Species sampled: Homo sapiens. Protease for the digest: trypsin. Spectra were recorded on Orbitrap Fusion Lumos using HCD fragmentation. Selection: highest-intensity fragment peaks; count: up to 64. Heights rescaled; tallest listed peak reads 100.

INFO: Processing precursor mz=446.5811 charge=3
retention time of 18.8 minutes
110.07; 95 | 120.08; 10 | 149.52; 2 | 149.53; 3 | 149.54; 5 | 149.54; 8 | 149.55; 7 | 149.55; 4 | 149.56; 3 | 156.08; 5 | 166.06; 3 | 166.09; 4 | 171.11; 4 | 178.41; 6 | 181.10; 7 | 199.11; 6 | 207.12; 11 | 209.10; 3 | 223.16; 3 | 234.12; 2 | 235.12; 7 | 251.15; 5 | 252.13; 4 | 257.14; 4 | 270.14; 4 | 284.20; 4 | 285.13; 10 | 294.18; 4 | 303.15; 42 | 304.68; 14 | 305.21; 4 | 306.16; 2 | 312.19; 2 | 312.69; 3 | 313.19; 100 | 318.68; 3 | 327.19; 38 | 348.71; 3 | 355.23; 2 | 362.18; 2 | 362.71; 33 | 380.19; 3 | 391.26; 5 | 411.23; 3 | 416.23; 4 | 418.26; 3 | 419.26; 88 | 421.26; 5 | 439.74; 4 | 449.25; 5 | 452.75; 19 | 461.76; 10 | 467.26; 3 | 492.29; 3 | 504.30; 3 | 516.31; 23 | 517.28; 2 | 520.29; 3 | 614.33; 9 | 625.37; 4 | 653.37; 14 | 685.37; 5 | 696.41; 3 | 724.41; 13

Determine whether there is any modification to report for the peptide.
Yes, it is modified: a TMTpro tag on the N-terminus.

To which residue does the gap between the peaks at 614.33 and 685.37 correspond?
Observed 71.04, residue mass 71.04, matched to alanine (A).

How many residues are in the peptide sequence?
9 amino acid residues.

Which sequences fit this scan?
* (tmtpro)-NPHAPTIHF - 99%

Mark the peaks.
y1 166.09, y2 303.15, y3 416.23, y4 517.28, y5 614.33, y6 685.37, b1 419.26, b2 516.31, b3 653.37, b3²⁺ 327.19, b4 724.41, b4²⁺ 362.71, b5²⁺ 411.23, b6²⁺ 461.76, y2-H2O 285.13, b3-NH3²⁺ 318.68, b6-H2O²⁺ 452.75, a1 391.26, a3 625.37, a4 696.41, internal PT-CO 171.11, internal PT-H2O 181.10, internal PT 199.11, internal PH-CO 207.12, internal HA 209.10, internal IH-CO 223.16, internal PH 235.12, internal IH 251.15, internal APT-H2O 252.13, internal APT 270.14, internal PTI-H2O 294.18, internal PHA 306.16, internal PTI 312.19, internal PTIH 449.25, Imm-H 110.07, Imm-F 120.08, cleaved tag 305.21

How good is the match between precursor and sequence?
With a calculated m/z of 446.5810, the error comes to +0.2 ppm.

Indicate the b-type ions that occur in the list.
b1, b2, b3, b4, b5 and b6.

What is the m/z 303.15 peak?
m/z 303.15, ion y2, the last 2 residues (HF), charge 1+.